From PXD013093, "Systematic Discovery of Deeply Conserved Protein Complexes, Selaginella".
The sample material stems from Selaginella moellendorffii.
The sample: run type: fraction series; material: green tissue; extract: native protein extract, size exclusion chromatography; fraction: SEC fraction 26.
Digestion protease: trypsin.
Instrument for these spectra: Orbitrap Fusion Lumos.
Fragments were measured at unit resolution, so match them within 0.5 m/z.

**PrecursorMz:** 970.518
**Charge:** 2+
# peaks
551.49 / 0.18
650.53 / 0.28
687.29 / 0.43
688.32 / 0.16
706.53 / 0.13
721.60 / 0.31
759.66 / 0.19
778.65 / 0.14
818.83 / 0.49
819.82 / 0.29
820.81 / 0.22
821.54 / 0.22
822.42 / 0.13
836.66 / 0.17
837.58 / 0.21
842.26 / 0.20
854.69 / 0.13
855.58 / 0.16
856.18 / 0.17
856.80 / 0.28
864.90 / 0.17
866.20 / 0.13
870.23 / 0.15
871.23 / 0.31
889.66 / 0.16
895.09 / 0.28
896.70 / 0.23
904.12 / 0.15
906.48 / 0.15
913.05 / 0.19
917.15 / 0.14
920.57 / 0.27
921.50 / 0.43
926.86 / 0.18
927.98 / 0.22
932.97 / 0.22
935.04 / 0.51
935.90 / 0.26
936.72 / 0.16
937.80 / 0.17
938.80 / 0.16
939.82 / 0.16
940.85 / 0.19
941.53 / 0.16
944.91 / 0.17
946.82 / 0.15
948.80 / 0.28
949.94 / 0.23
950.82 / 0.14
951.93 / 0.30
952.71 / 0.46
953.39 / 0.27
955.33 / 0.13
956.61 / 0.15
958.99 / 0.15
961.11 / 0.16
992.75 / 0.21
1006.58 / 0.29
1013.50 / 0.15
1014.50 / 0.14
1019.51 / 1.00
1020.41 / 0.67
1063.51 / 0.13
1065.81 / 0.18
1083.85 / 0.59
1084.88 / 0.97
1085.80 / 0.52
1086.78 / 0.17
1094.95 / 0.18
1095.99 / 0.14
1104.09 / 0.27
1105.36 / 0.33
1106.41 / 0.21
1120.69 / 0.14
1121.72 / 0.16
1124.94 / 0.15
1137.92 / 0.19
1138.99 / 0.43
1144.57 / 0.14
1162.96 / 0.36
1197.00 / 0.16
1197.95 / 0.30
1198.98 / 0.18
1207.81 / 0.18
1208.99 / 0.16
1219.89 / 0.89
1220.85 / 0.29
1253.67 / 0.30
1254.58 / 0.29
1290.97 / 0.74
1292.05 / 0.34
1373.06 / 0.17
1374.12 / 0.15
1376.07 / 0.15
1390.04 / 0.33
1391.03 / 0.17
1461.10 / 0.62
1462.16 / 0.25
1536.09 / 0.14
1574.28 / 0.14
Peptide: DNHIAVAGGIENAIFAVTK
Confidence in the match: 0.99
Alternatives: none in contention
Calculated mass: 1939.0163 Da
Share of listed intensity explained: 21%
Cleavages seen: 7 of 18
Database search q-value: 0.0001
From protein: Nicotinate-nucleotide pyrophosphorylase [carboxylating] (SELMODRAFT_229197, D8S6B4)
Position in protein: 182-200
Observed mass: 1939.021 Da
Identified fragments: 551.49 b5, 650.53 b6, 721.60 b7, 778.65 b8, 856.18 y17²⁺, 948.80 b10, 992.75 y9, 1162.96 y11, 1219.89 y12, 1220.85 y12 iso1, 1290.97 y13, 1292.05 y13 iso1, 1390.04 y14, 1391.03 y14 iso1, 1461.10 y15, 1462.16 y15 iso1